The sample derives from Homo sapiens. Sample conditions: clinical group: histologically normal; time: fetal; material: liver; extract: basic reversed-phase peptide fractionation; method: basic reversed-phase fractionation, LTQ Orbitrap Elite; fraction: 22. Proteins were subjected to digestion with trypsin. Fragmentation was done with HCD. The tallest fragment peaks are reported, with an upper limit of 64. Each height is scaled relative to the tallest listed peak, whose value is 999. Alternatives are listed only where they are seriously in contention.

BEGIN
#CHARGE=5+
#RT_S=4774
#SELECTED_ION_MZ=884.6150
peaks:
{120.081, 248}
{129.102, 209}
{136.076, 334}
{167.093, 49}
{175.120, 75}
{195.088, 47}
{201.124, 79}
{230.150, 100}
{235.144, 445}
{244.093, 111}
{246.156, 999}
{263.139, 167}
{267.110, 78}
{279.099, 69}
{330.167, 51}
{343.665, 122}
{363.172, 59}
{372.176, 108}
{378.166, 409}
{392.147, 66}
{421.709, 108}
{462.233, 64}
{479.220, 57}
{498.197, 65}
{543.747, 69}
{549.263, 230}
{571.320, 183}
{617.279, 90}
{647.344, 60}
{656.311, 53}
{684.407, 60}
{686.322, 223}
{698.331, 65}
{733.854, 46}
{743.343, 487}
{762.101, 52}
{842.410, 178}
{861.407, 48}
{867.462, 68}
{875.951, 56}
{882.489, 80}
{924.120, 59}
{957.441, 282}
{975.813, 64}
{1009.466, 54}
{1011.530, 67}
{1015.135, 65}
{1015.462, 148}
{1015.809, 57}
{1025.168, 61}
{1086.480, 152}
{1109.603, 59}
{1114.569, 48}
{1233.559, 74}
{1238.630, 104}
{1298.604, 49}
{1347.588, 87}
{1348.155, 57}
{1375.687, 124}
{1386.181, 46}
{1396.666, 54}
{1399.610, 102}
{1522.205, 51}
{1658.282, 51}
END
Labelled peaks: [(120.081, "F immonium"), (136.076, "Y immonium"), (167.093, "int(GH-CO)"), (175.120, "y1"), (195.088, "int(GH)"), (230.150, "int(TK)"), (235.144, "a2"), (244.093, "int(EN)"), (246.156, "y2"), (263.139, "b2"), (267.110, "int(EH)"), (279.099, "int(YD)"), (330.167, "int(DLT)"), (343.665, "y6^2"), (363.172, "y7-H2O^2"), (372.176, "y7^2"), (378.166, "b3"), (392.147, "int(FED)"), (421.709, "y8^2"), (462.233, "y4"), (479.220, "y9^2"), (543.747, "y10^2"), (549.263, "y5"), (617.279, "y11^2"), (686.322, "y6"), (743.343, "y7"), (842.410, "y8"), (867.462, "b7"), (924.120, "b25^3"), (957.441, "y9"), (1015.135, "y29^3"), (1015.462, "y29^3 13C"), (1086.480, "y10"), (1109.603, "b9"), (1233.559, "y11"), (1238.630, "b10"), (1347.588, "y12"), (1375.687, "b11"), (1522.205, "y29^2"), (1658.282, "b30-NH3^2")]
First choice: VYDLTKFLEEHPGGEEVLREQAGGDATENFEDVGHSTDAR with an M+1 precursor [0.90]
Mods: none | Intensity explained: 79% | Cleavages seen: 18 of 39 | Measured neutral mass: 4418.039 Da (M+1 peak)